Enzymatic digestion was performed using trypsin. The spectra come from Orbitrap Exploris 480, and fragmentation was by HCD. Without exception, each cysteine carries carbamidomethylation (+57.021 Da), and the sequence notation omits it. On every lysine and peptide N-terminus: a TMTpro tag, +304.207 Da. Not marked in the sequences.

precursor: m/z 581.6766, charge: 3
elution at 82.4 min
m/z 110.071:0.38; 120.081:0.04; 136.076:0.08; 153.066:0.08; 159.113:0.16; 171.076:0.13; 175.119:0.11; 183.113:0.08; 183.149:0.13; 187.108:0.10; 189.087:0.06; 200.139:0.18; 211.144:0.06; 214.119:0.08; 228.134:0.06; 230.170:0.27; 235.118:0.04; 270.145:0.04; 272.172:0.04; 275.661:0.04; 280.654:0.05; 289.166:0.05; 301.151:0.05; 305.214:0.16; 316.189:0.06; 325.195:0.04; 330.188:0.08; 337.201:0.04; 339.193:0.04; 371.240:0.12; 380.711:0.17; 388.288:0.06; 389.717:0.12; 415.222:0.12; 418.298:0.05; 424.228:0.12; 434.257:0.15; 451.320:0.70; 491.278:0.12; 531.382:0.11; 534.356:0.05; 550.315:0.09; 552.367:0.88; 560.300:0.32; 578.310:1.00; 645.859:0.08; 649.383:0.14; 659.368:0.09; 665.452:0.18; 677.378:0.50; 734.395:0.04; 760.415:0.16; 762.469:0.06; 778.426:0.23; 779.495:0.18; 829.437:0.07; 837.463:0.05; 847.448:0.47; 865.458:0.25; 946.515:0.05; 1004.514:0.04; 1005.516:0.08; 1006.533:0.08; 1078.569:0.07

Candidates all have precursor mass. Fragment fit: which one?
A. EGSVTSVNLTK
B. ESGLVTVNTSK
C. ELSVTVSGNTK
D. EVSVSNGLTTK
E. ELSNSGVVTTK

Select A (EGSVTSVNLTK). Counting the matched b and y ions gives 11 for A, 3 for B, 3 for C, 3 for D and 3 for E.

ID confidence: 99%
Fragment ions: 451.320 (y1+); 552.367 (y2+); 665.452 (y3+); 779.495 (y4+); 434.257 (b1+); 491.278 (b2+); 578.310 (b3+); 677.378 (b4+); 778.426 (b5+); 865.458 (b6+); 1078.569 (b8+); 534.356 (y2-H2O+); 762.469 (y4-NH3+); 560.300 (b3-H2O+); 659.368 (b4-H2O+); 760.415 (b5-H2O+); 847.448 (b6-H2O+); 946.515 (b7-H2O+); 550.315 (a3+); 649.383 (a4+); 837.463 (a6+); 159.113 (internal SV-CO); 171.076 (internal TS-H2O); 187.108 (internal SV); 189.087 (internal TS); 200.139 (internal NL-CO); 214.119 (internal VN); 228.134 (internal NL); 301.151 (internal SVN); 305.214 (intact tag)